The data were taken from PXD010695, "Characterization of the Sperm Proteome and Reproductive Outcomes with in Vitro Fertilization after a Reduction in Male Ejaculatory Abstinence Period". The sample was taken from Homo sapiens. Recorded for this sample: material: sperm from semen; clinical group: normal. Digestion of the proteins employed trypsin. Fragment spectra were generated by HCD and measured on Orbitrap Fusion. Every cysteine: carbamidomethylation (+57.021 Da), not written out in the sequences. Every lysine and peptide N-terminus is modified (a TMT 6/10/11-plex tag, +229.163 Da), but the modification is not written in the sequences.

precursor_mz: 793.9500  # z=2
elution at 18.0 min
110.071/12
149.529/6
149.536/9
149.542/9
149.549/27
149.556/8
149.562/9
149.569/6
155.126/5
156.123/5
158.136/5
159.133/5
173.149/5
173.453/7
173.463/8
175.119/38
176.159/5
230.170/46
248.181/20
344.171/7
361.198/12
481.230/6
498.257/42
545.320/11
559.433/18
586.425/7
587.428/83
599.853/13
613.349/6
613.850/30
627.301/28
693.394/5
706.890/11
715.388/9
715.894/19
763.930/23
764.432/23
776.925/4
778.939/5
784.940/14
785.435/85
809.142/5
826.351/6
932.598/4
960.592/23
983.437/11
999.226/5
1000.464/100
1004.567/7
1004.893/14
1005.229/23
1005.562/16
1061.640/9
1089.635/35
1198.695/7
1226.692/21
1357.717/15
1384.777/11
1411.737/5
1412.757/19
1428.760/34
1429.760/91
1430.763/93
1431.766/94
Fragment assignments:
* 175.119 = y1 +R
* 361.198 = y2 +W
* 498.257 = y3 +H
* 627.301 = y4 +E
* 1000.464 = y7 +PFE
* 587.428 = b1 +K
* 960.592 = b4 +PFE
* 1089.635 = b5 +E
* 545.320 = b5^2+
* 1226.692 = b6 +H
* 613.850 = b6^2+
* 706.890 = b7^2+ +W
* 344.171 = y2-NH3
* 481.230 = y3-NH3
* 983.437 = y7-NH3
* 559.433 = a1
* 932.598 = a4
* 1061.640 = a5
* 1198.695 = a6
* 784.940 = prec-H2O^2+
* 785.435 = prec-NH3^2+
* 826.351 = internal PFEEHW
* 110.071 = imm. H
* 230.170 = whole tag
Candidate sequences:
* KPFEEHWR, probability 0.99
Modifications: only the fixed ones
Formula: C69[13C]8H113N17[15N]2O17
Calculated mass: 1585.8771 Da
Backbone bonds with an ion: 5 of 7
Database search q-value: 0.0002
Source protein: Succinate dehydrogenase [ubiquinone] flavoprotein subunit, mitochondrial (SDHA, P31040)
Position in protein: 616-623
Observed mass: 1585.885 Da
Order not fixed by the main ion series: P2-E4